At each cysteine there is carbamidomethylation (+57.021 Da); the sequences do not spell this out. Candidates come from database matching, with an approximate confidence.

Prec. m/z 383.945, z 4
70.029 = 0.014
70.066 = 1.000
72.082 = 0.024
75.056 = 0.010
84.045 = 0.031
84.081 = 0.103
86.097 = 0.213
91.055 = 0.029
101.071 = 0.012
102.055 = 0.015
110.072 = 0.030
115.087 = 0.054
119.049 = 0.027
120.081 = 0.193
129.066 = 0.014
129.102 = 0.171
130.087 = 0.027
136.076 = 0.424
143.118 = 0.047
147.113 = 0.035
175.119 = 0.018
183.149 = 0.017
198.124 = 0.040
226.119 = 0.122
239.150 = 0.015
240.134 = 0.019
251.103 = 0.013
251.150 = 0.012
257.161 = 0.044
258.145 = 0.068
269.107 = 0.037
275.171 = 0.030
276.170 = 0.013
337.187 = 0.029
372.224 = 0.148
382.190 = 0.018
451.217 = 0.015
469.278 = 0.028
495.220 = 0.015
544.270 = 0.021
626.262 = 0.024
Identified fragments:
147.113  y1 +K
275.171  y2 +Q
372.224  y3 +P
276.170  b2 +KF
129.102  y1-H2O
130.087  y1-NH3
257.161  y2-H2O
258.145  y2-NH3
198.124  internal PQ-CO
226.119  internal PQ
251.103  internal YS
70.066  imm. P
84.045  imm. Q-NH3
84.081  imm. K-NH3
101.071  imm. Q
120.081  imm. F
136.076  imm. Y
Best hit: KFSWNFYSTPQK - fairly confident, 90%
Calculated mass: 1531.7460 Da | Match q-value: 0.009 | Precursor neutral mass: 1531.751 Da

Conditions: Digestion: trypsin. Instrument: Q Exactive HF.